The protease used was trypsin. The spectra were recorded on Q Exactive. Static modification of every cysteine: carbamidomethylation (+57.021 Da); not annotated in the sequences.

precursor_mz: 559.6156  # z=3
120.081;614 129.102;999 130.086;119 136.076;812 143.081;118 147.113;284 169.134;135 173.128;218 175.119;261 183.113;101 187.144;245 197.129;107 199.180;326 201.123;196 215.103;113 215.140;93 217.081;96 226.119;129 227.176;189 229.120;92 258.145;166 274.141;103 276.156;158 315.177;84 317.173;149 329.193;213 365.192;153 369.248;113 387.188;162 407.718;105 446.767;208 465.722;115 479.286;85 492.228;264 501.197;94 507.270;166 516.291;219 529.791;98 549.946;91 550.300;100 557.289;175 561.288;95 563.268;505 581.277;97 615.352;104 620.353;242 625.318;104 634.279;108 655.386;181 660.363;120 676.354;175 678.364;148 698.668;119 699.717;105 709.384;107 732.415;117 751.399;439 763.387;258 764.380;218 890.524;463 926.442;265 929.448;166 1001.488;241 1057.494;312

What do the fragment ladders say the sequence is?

The precursor's neutral mass is 1675.825 Da, given m/z 559.6156 and charge 3+.

y ions: C-terminus first, starting mass water plus a proton (19.018):
y1 147.113: +128.095 = K
y2 276.156: +129.043 = E
y4 492.228: +216.072 = a gap, perhaps D + T, or E + S
y5 563.268: +71.040 = A
y6 676.354: +113.086 = L/I
y7 763.387: +87.033 = S
y8 926.442: +163.055 = Y
y9 1057.494: +131.052 = M
From the end of the y ladder to the whole peptide (MH+): 619.34 = unidentified residues

The b-ion series, read from the N-terminus, with a start of 1.007 (one proton):
b2 143.081: +142.074 = possibly A + A
b(n) 507.270: +364.189 = unidentified residues
b(n) 620.353: +113.083 = L/I
b(n) 751.399: +131.046 = M
b(n) 1001.488: +250.089 = a gap, perhaps S + Y

Together the steps give [142.074][364.189]LMYSLA[216.072]EK, with each open stretch written as its mass. Mass does not tell L from I, so L stands for either.

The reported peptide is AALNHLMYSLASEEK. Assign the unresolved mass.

142.074: AA, 142.074 by calculation
364.189: LNH, 364.186 by calculation
216.072: SE, 216.075 by calculation
Whole peptide: calculated 1675.824 Da, measured 1675.825.

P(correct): 99%
Labelled peaks:
129.102: y1-H2O
130.086: y1-NH3
136.076: imm(Y)
143.081: b2
147.113: y1
258.145: y2-H2O
276.156: y2
365.192: LNH internal
387.188: y3-H2O
492.228: y4
507.270: b5
563.268: y5
620.353: b6
676.354: y6
751.399: b7
763.387: y7
926.442: y8
1001.488: b9
1057.494: y9